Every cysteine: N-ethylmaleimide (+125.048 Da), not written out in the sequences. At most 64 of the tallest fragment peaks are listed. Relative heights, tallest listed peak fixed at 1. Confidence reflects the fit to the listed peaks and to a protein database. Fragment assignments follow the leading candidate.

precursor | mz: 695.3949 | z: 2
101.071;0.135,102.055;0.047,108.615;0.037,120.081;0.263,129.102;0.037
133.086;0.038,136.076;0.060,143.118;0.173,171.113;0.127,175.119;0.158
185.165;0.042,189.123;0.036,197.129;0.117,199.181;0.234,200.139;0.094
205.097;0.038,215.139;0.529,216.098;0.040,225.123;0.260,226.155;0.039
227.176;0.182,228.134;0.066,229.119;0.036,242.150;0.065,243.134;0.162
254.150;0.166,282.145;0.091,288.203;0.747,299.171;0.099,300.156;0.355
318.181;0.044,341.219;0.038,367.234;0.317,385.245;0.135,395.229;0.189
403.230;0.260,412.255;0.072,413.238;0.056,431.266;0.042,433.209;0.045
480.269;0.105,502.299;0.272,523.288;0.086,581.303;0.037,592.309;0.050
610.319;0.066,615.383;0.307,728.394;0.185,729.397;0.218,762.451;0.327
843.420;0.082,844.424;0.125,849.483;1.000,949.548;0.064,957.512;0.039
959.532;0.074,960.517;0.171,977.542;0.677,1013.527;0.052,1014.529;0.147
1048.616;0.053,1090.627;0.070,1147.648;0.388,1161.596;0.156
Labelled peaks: y1 175.119, y2 288.203, y3 403.230, y4 502.299, y5 615.383, y6 762.451, y7 849.483, y8 977.542, y9 1090.627, y10 1147.648, b2 243.134, b3 300.156, b4 413.238, y8-H2O 959.532, y8-NH3 960.517, y8-H2O^2 480.269, b2-H2O 225.123, b3-H2O 282.145, b4-H2O 395.229, b5-H2O 523.288, b6-H2O 610.319, a1 102.055, a2 215.139, a4 385.245, internal LG-CO 143.118, internal LG 171.113, internal QS 216.098, internal DL 229.119, internal LQ 242.150, internal GLQ 299.171, internal LGLQ 412.255, immonium Q 101.071, immonium F 120.081
Hits:
- ELGLQSFIVDLR (very high, 99%)
Formula: C63H104N16O19
Mass error: +6.4 ppm
Intensity explained: 72%
Bonds covered: 10 of 11
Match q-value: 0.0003
Protein match: LD47413p (CG6316, Q8SZY9)
Position in protein: 142-153
Neutral mass: 1388.775 Da

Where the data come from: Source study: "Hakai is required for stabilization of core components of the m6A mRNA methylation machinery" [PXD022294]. The sample was obtained from Drosophila melanogaster. Conditions of this sample: strain: S2R+; material: cells; silac mix: Hakai knockdown (heavy) vs lacZ control knockdown (light), forward. Proteolytic enzyme: trypsin. Instrument: Q Exactive Plus, HCD.